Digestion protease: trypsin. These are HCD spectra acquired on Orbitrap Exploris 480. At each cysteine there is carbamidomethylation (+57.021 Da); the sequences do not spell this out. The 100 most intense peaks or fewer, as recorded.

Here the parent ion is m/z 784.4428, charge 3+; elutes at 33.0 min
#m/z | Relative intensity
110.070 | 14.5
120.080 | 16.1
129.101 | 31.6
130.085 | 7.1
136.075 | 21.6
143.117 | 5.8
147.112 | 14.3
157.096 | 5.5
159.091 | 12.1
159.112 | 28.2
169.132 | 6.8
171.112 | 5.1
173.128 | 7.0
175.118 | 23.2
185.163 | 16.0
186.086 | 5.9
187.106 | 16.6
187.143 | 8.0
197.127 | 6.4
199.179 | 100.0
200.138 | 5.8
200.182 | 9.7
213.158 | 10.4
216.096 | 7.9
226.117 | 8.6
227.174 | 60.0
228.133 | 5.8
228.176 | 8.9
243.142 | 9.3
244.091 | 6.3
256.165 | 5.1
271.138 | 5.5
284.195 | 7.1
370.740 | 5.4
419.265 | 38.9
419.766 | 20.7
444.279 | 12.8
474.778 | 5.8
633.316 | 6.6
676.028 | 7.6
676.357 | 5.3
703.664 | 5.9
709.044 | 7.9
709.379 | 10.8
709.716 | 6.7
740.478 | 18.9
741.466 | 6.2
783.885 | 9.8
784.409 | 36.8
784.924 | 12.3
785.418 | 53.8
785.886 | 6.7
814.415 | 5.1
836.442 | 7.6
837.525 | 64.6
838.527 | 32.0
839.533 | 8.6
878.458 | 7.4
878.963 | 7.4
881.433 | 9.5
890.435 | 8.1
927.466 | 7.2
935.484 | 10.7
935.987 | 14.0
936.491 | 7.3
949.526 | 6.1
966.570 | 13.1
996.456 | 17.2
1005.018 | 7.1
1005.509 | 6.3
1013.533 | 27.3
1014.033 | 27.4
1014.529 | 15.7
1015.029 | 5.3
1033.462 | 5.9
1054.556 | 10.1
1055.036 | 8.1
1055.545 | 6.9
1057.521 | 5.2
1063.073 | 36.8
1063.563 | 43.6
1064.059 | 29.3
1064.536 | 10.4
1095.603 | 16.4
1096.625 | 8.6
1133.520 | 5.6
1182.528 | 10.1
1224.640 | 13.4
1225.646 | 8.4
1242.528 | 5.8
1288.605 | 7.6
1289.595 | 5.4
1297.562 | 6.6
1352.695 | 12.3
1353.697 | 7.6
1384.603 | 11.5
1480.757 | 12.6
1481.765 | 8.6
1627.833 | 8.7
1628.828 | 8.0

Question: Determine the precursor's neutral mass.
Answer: That works out to 2350.307 Da: (m/z − 1.00728) × 3.

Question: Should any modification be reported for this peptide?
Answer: No, nothing to report.

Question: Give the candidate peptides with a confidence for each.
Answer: IIVGVNKFQQEEEPPKNLLR
P(correct): 99%

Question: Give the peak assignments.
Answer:
m/z 175.12: y1
m/z 740.48: y6
m/z 370.74: y6++
m/z 837.53: y7
m/z 419.27: y7++
m/z 966.57: y8
m/z 1095.60: y9
m/z 1224.64: y10
m/z 1352.70: y11
m/z 1480.76: y12
m/z 1627.83: y13
m/z 814.42: y13++
m/z 878.46: y14++
m/z 935.48: y15++
m/z 1013.53: y17++
m/z 676.03: y17+++
m/z 1063.07: y18++
m/z 709.04: y18+++
m/z 227.17: b2
m/z 949.53: y8-NH3
m/z 474.78: y8-H2O++
m/z 1005.02: y17-NH3++
m/z 1054.56: y18-NH3++
m/z 199.18: a2
m/z 129.10: VG-CO internal
m/z 157.10: VG internal
m/z 185.16: IV-CO internal
m/z 200.14: NL-CO internal
m/z 213.16: IV internal
m/z 228.13: NL internal
m/z 243.14: NK internal
m/z 256.17: VGV internal
m/z 271.14: GVN internal
m/z 120.08: F immonium
m/z 200.18: a2 iso1
m/z 228.18: b2 iso1
m/z 419.77: y7++ iso1
m/z 676.36: y17+++ iso1
m/z 709.38: y18+++ iso1
m/z 709.72: y18+++ iso2
m/z 838.53: y7 iso1
m/z 839.53: y7 iso2
m/z 878.96: y14++ iso1
m/z 935.99: y15++ iso1
m/z 936.49: y15++ iso2
m/z 1014.03: y17++ iso1
m/z 1014.53: y17++ iso2
m/z 1015.03: y17++ iso3
m/z 1225.65: y10 iso1
m/z 1353.70: y11 iso1
m/z 1481.77: y12 iso1
m/z 1628.83: y13 iso1